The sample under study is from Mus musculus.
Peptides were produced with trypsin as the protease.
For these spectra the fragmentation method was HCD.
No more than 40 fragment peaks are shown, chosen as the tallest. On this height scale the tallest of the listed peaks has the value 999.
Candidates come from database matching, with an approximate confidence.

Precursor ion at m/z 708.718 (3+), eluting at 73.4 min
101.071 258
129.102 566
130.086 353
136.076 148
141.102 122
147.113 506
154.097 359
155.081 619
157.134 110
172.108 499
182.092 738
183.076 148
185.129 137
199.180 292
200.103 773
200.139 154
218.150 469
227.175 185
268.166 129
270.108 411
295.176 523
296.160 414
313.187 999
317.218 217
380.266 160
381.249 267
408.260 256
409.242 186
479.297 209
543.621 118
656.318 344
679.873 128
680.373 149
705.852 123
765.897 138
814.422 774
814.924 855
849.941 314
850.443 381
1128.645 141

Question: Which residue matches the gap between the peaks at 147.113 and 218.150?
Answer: The distance between the peaks is 71.037, which fits the residue mass of alanine (A), 71.037.

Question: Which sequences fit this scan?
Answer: QALIAPGDTESQQRLAQVAK
Estimated confidence: 99%
Not ruled out: none found

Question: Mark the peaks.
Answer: 101.071 [a(1)]; 129.102 [y(1)-H2O]; 130.086 [y(1)-NH3]; 147.113 [y(1)]; 155.081 [internal-PG]; 157.134 [internal-AL-CO]; 172.108 [a(2)]; 182.092 [b(2)-H2O]; 183.076 [b(2)-NH3]; 185.129 [internal-AL]; 199.180 [internal-LI-CO]; 200.103 [b(2)]; 200.139 [y(2)-H2O]; 218.150 [y(2)]; 227.175 [internal-LI]; 270.108 [internal-PGD]; 295.176 [b(3)-H2O]; 296.160 [b(3)-NH3]; 313.187 [b(3)]; 317.218 [y(3)]; 408.260 [b(4)-H2O]; 409.242 [b(4)-NH3]; 479.297 [b(5)-H2O]; 679.873 [y(12)++]; 680.373 [y(12)++ isotope]; 765.897 [y(14)++]; 814.422 [y(15)++]; 814.924 [y(15)++ isotope]; 849.941 [y(16)++]; 850.443 [y(16)++ isotope]; 1128.645 [y(10)]

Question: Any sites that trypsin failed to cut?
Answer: Missed sites: 1, after R14.

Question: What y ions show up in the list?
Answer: y1, y2, y3, y10, y12, y14, y15 and y16.

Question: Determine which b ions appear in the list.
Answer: b2 and b3.